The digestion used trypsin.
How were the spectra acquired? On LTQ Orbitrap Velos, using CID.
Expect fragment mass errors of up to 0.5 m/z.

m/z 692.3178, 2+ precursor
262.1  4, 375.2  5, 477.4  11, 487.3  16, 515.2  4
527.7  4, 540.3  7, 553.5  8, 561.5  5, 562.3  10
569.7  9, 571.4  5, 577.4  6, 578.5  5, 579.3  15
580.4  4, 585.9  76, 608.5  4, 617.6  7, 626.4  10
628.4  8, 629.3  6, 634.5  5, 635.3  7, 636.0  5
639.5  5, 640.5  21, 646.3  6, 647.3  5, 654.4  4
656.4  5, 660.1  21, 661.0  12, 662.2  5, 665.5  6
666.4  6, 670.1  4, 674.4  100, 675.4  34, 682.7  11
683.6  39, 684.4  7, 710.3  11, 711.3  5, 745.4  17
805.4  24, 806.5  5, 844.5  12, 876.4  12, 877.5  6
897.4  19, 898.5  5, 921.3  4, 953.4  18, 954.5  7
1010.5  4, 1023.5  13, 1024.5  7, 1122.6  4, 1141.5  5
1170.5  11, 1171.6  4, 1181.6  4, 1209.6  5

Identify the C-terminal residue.
That is lysine (K).

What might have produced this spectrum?
#1 NVM[Oxidation]M[Oxidation]AMPTTIDK | 99%

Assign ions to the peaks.
262.1	y2
375.2	y3
562.3	b5-NH3
577.4	y5
579.3	b5
580.4	b5+i
585.9	y10^2
626.4	y11-H2O^2
635.3	y11^2
656.4	y6-H2O
674.4	y6
675.4	y6+i
683.6	p-H2O^2
710.3	b6
711.3	b6+i
805.4	y7
806.5	y7+i
876.4	y8
877.5	y8+i
1023.5	y9
1024.5	y9+i
1122.6	b10
1170.5	y10
1171.6	y10+i

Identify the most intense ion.
The peak at m/z 674.4 is assigned to y6, which represents the last 6 residues (PTTIDK), charge 1+.

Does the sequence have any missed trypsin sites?
No missed sites.

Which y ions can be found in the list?
y2, y3, y5, y6, y7, y8, y9, y10 and y11.

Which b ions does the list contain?
b5, b6 and b10.